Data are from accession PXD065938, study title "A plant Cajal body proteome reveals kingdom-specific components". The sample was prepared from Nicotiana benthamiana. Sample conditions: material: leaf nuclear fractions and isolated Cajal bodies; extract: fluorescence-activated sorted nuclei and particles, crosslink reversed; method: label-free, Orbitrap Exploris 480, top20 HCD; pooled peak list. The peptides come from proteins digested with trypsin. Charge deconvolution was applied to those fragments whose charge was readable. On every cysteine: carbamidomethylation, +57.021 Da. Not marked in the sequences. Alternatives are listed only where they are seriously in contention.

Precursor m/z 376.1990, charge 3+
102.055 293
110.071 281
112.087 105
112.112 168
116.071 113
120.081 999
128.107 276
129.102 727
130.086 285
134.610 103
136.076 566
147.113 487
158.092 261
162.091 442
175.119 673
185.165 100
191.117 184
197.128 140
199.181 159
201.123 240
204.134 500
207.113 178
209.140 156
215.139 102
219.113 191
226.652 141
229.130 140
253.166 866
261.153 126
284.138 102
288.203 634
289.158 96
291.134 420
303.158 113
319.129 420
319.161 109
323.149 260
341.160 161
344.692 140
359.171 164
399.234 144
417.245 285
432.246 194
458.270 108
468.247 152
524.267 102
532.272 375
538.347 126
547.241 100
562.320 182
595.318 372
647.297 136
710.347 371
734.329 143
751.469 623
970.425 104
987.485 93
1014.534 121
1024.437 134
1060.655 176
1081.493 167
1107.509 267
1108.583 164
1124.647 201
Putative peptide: (+26)-LRPSDDELR (confidence 50%)
Measured neutral mass: 1125.575 Da
Fragment annotation: {"imm(E)": 102.055, "imm(R-NH3)": 112.087, "a1+": 112.112, "y1-NH3+": 158.092, "y1+": 175.119, "y2+": 288.203, "b5-H2O++": 289.158, "y3-H2O+": 399.234, "y3+": 417.245, "y4+": 532.272, "b5+": 595.318, "y5+": 647.297, "b6+": 710.347, "y6+": 734.329, "y8+": 987.485}